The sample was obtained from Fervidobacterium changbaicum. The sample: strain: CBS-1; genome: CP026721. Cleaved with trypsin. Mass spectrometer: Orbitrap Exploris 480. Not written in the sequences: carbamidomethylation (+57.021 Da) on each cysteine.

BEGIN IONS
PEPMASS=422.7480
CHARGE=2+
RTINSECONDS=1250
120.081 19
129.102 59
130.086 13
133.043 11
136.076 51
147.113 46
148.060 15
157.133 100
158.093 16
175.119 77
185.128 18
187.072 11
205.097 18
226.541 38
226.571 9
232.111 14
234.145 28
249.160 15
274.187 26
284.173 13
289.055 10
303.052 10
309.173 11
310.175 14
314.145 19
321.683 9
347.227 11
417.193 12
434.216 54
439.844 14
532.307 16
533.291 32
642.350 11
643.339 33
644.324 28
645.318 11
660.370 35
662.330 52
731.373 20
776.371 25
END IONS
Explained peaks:
y1-H2O+: 129.102
y1-NH3+: 130.086
y1+: 147.113
a2+: 157.133
b2+: 185.128
y2+: 234.145
internal-QNA: 314.145
y6-H2O++: 321.683
y3+: 347.227
y5+: 532.307
y6-H2O+: 642.350
y6-NH3+: 643.339
y6+: 660.370
Assignment: ALQNAISK
Estimated confidence: 99%
Modified residues: none; Theoretical neutral mass: 843.4814 Da; Precursor error: +0.0 ppm; Source protein: Translation initiation factor IF-2 (infB, A0ABX5QTG2); Measured neutral mass: 843.481 Da